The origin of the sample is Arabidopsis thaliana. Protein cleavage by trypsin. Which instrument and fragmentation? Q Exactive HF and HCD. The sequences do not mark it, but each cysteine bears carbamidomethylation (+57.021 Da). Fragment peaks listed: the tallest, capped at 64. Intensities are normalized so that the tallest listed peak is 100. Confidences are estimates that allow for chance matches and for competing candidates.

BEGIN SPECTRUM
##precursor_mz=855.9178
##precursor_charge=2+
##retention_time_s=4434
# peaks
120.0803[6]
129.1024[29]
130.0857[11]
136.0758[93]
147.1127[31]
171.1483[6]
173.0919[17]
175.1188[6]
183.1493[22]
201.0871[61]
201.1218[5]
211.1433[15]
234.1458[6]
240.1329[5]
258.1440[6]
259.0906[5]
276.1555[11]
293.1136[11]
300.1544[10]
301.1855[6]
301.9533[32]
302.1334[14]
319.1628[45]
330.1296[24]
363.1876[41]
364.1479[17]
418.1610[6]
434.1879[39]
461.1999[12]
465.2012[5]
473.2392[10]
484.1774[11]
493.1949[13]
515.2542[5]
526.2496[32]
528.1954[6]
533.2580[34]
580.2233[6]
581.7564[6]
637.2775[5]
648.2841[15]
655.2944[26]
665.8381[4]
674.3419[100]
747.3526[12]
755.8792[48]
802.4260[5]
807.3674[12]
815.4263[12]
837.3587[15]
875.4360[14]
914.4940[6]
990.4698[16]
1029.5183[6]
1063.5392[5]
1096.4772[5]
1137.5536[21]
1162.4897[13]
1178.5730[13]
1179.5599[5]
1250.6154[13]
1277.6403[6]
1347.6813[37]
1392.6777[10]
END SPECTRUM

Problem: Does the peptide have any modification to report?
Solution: Yes, record deamidation on N12.

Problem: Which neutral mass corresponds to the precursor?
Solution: (m/z − 1.00728) × 2 = 1709.821 Da.

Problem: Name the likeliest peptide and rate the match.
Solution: AEYPIFDKVDVN[Deamidated]GDK
ID confidence: confident
Competing matches: none found

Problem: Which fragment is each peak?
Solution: 674.3419 = y12 2+; 136.0758 = immonium Y; 201.0871 = b2; 755.8792 = y13 2+; 319.1628 = y3; 434.1879 = y4; 1347.6813 = y12; 533.2580 = y5; 147.1127 = y1; 129.1024 = y1-H2O; 330.1296 = internal-DVN[Deamidated]; 183.1493 = internal-PI-CO; 1137.5536 = y10; 364.1479 = b3; 173.0919 = a2; 990.4698 = y9; 648.2841 = y6; 211.1433 = internal-PI; 302.1334 = y3-NH3; 875.4360 = y8; 1178.5730 = b10; 1250.6154 = y11; 461.1999 = b4; 747.3526 = y7; 293.1136 = internal-EY; 130.0857 = y1-NH3; 1392.6777 = b12; 473.2392 = internal-PIFD; 1277.6403 = b11; 120.0803 = immonium F; 1063.5392 = b9; 515.2542 = y5-H2O; 665.8381 = y12-NH3 2+